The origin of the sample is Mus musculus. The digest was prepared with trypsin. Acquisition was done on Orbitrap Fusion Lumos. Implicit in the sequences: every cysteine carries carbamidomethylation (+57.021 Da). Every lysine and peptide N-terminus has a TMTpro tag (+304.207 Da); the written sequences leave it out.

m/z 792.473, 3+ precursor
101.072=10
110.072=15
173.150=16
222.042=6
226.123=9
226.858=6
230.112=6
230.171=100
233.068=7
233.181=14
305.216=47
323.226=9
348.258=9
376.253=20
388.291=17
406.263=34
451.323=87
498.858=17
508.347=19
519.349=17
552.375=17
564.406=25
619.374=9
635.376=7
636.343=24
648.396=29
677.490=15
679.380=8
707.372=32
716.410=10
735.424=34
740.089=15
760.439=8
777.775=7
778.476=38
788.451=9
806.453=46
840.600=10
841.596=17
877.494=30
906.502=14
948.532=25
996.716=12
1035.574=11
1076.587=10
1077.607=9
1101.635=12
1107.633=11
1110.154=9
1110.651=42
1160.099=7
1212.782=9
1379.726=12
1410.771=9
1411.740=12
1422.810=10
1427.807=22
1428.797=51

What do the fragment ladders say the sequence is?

Precursor m/z = 792.473, charge = 3+, neutral mass = 2374.397 Da.

y fragments, read from the C-terminus, starting with one water and one proton (19.018):
y1 451.323: +432.305 = K(+304.21)
y2 564.406: +113.083 = L/I
y3 996.716: +432.310 = K(+304.21)
y5 1212.782: +216.066 = a gap that fits D + T, or E + S (order open)
How far from the last y ion to MH+? 1162.62 = a gap, not read here

Starting from a proton (1.007), the b series reads from the N-terminus:
b1 406.263: +405.256 = T with the terminal +304.21
b2 519.349: +113.086 = L/I
b3 648.396: +129.047 = E
b4 735.424: +87.028 = S
b5 806.453: +71.029 = A
b7 1035.574: +229.121 = a gap that fits Q + T (order open)

The complement of y 1212.782 lies 128.06 from b 1035.574: Q

Putting the steps together: TLESA{229.121}Q{216.066}KLK. This is not a full sequence. L stands for leucine or isoleucine, which have the same mass.

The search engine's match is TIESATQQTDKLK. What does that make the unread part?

The gap of 229.121 is TQ, calculated 229.106.
The gap of 216.066 is TD, calculated 216.075.
Its calculated mass is 2374.389 Da, and the precursor gives 2374.397.

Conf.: 0.99
What each peak is: immonium Q (101.072), intact tag (305.216), b1 (406.263), y1 (451.323), y3(2+) (498.858), b2 (519.349), y2 (564.406), b3 (648.396), b4 (735.424), b5-H2O (788.451), b5 (806.453), b11(2+) (906.502), y3 (996.716), b7 (1035.574), y5 (1212.782)